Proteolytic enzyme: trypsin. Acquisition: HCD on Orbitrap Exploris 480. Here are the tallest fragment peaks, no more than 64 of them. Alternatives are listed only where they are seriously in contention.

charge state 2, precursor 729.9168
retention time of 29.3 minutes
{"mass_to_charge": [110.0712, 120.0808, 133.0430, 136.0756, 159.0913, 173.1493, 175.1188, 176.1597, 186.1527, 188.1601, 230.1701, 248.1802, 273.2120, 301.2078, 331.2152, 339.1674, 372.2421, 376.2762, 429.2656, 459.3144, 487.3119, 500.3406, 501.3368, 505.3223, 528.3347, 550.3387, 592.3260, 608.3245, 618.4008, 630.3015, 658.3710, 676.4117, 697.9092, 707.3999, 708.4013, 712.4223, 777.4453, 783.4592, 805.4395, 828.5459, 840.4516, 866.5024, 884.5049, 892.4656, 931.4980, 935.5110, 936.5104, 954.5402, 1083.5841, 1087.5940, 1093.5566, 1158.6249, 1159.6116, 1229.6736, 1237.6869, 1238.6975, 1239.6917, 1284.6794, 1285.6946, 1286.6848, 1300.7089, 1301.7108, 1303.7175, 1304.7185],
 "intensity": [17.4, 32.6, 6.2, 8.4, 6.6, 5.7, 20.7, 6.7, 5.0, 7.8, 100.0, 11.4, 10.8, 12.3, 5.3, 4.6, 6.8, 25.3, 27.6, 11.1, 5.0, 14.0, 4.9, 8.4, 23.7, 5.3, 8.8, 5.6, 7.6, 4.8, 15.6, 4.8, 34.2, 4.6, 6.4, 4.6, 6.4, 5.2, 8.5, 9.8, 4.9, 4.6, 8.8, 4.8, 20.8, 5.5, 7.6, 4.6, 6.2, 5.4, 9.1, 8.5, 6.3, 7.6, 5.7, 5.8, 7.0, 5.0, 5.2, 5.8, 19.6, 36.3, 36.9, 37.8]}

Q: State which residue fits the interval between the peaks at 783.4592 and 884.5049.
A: Observed 101.0457, residue mass 101.0477, matched to threonine (T).

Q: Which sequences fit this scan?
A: (tmt)-AAGVPSATITWR - 0.99

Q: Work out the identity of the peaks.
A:
intact tag 230.1701
b3 429.2656
b4 528.3347
y8 931.4980
y1 175.1188
y5-H2O 658.3710
a4 500.3406
b1 301.2078
a1 273.2120
b8 884.5049
y11 1158.6249
b2 372.2421
immonium W 159.0913
y10 1087.5940
b7 783.4592
b6 712.4223
b8-H2O 866.5024